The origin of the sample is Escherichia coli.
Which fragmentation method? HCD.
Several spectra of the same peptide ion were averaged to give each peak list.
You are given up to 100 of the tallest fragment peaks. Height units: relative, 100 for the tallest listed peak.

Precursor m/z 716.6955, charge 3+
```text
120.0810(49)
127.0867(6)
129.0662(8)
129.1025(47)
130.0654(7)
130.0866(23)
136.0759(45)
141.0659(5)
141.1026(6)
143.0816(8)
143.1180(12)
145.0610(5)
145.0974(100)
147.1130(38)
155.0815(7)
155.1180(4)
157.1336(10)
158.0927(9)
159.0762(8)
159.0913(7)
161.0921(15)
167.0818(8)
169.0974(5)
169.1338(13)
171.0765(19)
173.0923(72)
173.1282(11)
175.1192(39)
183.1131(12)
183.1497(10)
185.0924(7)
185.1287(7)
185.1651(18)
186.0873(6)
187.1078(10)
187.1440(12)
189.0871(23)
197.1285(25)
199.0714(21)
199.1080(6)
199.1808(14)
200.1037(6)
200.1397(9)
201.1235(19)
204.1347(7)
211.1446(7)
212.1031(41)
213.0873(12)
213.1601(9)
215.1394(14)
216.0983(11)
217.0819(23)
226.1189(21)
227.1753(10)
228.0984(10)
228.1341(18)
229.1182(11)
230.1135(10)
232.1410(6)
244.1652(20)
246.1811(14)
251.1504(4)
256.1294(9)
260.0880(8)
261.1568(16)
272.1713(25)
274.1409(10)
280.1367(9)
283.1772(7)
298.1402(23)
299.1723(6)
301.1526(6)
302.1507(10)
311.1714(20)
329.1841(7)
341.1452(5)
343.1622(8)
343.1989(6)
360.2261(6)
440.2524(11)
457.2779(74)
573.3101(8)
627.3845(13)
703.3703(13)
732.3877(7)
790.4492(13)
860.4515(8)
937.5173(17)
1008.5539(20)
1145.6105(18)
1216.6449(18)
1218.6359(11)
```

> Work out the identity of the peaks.
147.11	y(1)
246.18	y(2)
360.23	y(3)
457.28	y(4)
627.38	y(6)
790.45	y(7)
937.52	y(8)
1008.55	y(9)
1145.61	y(10)
573.31	y(10)^2
1216.64	y(11)
173.09	b(2)
274.14	b(3)
129.10	y(1)-18
130.09	y(1)-17
343.20	y(3)-17
440.25	y(4)-17
155.08	b(2)-18
256.13	b(3)-18
343.16	b(4)-18
145.10	a(2)
129.07	internal-GA
141.07	internal-TG-18
143.08	internal-AA
145.06	internal-SG
159.08	internal-TG
161.09	internal-TS-28
171.08	internal-TS-18
183.15	internal-LP-28
189.09	internal-TS
199.07	internal-DT-18
200.10	internal-GAA
211.14	internal-LP
212.10	internal-PN
217.08	internal-DT
230.11	internal-TGA
260.09	internal-SGD
280.14	internal-AHA
299.17	internal-GAAV
301.15	internal-TGAA
311.17	internal-PNV
120.08	F immonium
136.08	Y immonium

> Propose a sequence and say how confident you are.
* TATSGDTGAAVAHAFYGLPNVK (confident)

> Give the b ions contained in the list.
b2 and b3.

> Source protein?
Threonine synthase (thrC, P00934), residues 131 to 152.

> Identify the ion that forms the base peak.
Peak m/z 145.0974 -> a(2): the first 2 residues (TA), charge 1+, minus CO.

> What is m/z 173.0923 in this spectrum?
That's b(2) at m/z 173.0923, in other words the first 2 residues (TA), charge 1+.